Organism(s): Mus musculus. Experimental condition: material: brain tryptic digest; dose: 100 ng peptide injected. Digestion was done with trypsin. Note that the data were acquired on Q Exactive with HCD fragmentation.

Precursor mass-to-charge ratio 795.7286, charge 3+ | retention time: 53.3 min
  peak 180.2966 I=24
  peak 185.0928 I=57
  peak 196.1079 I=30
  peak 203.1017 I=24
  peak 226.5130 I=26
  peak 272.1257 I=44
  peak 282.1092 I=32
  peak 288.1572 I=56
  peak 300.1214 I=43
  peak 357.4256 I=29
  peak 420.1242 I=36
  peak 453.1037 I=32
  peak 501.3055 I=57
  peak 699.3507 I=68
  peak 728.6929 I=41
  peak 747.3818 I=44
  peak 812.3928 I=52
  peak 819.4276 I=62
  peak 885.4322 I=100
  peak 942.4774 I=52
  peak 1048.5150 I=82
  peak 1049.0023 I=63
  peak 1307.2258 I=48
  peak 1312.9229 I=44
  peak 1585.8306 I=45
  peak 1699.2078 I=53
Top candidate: TTSPDLFESQSLTSASSKPSSAR picked at isotope +1 (55%)
Measured neutral mass: 2384.164 Da (M+1 peak)
Peak annotations:
ion	m/z
b2-18	185.0928
b2	203.1017
b3-18	272.1257
int SPD-18	282.1092
int SPD	300.1214
y15^2	747.3818
y8	819.4276
y17^2	885.4322